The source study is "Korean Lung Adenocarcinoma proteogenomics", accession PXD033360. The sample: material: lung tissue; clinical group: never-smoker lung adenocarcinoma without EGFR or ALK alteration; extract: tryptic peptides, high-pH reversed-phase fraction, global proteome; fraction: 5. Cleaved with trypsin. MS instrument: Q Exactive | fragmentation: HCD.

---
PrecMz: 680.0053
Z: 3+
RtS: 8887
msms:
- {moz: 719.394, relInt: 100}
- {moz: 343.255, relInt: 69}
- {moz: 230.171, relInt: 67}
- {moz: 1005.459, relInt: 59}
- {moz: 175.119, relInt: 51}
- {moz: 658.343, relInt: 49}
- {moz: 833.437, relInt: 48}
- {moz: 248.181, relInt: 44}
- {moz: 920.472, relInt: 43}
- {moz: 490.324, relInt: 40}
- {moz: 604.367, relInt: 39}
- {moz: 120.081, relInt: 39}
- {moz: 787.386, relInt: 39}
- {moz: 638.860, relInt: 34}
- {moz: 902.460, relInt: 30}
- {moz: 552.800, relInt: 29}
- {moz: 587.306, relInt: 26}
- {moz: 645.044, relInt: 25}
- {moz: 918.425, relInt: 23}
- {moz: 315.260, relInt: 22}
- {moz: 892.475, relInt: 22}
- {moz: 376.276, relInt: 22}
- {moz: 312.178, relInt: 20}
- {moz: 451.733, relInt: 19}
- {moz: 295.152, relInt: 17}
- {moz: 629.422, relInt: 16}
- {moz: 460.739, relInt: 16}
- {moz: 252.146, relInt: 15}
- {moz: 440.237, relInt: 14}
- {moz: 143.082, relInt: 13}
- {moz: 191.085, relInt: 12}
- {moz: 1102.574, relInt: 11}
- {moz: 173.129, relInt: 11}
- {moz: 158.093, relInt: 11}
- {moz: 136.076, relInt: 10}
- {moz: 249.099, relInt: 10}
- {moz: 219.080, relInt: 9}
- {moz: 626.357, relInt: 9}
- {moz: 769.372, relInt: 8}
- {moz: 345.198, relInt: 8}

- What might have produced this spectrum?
  (tmt)-IFNDNSLSMEAFQHR, 0.99

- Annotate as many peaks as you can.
  120.08 is imm F, 158.09 is y_1-NH3, 175.12 is y_1, 191.09 is int SM-CO, 219.08 is int SM, 230.17 is whole tag, 295.15 is y_2-NH3, 312.18 is y_2, 315.26 is a_1, 343.26 is b_1, 440.24 is y_3, 490.32 is b_2, 587.31 is y_4, 604.37 is b_3, 658.34 is y_5, 719.39 is b_4, 769.37 is y_6-H2O, 787.39 is y_6, 833.44 is b_5, 892.48 is a_6, 902.46 is b_6-H2O, 918.43 is y_7, 920.47 is b_6, 1005.46 is y_8, 1102.57 is b_8-H2O